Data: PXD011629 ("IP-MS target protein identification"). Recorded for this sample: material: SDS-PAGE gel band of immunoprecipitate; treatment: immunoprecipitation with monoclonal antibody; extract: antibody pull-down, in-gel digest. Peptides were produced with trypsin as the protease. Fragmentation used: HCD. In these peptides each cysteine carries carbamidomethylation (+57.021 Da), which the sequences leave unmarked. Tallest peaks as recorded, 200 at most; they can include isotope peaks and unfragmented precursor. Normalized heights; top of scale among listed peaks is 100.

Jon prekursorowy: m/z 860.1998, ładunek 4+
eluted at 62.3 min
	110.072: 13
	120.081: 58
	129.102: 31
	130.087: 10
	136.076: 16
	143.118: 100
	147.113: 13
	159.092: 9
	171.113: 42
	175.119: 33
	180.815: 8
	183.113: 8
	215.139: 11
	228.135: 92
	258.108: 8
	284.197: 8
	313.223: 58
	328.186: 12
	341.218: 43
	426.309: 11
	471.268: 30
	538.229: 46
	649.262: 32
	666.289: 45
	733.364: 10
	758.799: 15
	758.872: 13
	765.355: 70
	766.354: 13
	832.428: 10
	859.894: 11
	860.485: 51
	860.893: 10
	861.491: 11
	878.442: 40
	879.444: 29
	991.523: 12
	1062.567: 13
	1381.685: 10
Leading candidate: GLGILTTM(+15.99)TVLLHEVPHEVGDFAILVQSGCSK (fairly confident, 90%)
Chemical formula: C152H249N39O47S2
Calculated monoisotopic mass: 3436.7734 Da
Precursor error: -1.0 ppm
Intensity explained: 75%
Bond coverage: 11 of 31
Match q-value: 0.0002
Protein: Zinc transporter SLC39A7 (SLC39A7, Q92504)
Residues: 346-377
Residues the ladder does not order: G1-L2, L5-V19, G20-F22, S28-S31
Fragment ions: 110.072: imm(H); 120.081: imm(F); 129.102: y1-H2O+; 130.087: y1-NH3+; 143.118: a2+; 147.113: y1+; 171.113: b2+; 215.139: LT internal; 228.135: b3+; 284.197: LGI internal; 313.223: a4+; 341.218: b4+; 538.229: y5+; 649.262: y6-NH3+; 666.289: y6+; 765.355: y7+; 766.354: y7+ M+1; 878.442: y8+; 879.444: y8+ M+1; 991.523: y9+; 1062.567: y10+; 1381.685: y13+